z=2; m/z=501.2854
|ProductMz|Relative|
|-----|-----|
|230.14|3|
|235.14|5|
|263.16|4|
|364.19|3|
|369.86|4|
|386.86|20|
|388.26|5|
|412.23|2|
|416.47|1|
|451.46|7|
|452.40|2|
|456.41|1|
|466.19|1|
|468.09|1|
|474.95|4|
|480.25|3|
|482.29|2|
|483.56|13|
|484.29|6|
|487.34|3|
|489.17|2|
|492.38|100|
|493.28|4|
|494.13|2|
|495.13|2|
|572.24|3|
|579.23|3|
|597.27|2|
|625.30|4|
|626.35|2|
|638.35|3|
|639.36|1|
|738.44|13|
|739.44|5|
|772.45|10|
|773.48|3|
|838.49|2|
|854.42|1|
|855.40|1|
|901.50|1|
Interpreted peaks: b2 (230.14), y7++ (386.86), y3 (388.26), parent-H2O++ (492.38), y7 (772.45), y7 isotope (773.48)
Possible peptides:
  QTPSTVQIK (confidence 90%)
Theoretical neutral mass: 1000.5553 Da; Precursor error: +0.9 ppm; Bond coverage: 2 of 8; Measured neutral mass: 1000.556 Da; Order not fixed by the main ion series: Q1-T2, P3-V6, Q7-K9

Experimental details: The sample under study is from Magallana gigas. Sample details: material: gill mitochondria; extract: phosphoprotein-enriched mitochondrial proteins. Protease for the digest: trypsin. Fragments were measured at unit resolution, so match them within 0.5 m/z.